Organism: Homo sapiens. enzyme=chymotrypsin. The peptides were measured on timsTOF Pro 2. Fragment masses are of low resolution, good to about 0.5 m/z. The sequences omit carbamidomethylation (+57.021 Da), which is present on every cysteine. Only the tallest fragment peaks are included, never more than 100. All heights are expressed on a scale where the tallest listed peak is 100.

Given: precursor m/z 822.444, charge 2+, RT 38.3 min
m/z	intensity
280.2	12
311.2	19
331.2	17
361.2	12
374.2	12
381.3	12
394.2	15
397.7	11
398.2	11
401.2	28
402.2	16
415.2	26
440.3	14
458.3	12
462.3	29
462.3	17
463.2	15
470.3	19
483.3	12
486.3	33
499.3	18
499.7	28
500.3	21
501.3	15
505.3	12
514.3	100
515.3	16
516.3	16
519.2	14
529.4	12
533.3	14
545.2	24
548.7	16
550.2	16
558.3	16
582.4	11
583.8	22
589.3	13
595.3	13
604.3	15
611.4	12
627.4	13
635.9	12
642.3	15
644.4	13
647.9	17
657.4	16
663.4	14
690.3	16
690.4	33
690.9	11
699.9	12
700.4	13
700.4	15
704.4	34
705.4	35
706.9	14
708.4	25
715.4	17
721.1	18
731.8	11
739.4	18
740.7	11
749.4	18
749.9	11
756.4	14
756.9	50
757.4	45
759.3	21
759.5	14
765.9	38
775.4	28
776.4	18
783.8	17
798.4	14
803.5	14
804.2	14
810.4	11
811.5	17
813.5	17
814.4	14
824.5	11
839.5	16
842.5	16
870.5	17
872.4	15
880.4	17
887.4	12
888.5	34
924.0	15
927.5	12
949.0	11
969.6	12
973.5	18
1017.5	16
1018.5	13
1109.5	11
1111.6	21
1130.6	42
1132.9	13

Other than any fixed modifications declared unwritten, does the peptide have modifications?
No modifications to list.

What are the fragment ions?
b(4)	415.2
y(4)	462.3
a(5)	486.3
b(5)	514.3
y(5)	533.3
b(6)	627.4
y(7)	704.4
b(7)	756.4
b(15)^2 or y(15)-H2O^2	756.9
y(15)^2	765.9
y(8)	775.4
y(8)+i	776.4
parent-H2O^2	813.5
y(9)-H2O	870.5
y(9)	888.5
y(10)	1017.5
y(10)+i	1018.5
b(11)	1111.6
y(11)	1130.6

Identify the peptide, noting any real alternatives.
LTAEVLELAGNASKDL (99%)

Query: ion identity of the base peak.
m/z 514.3 corresponds to b(5), i.e. the first 5 residues (LTAEV), charge 1+.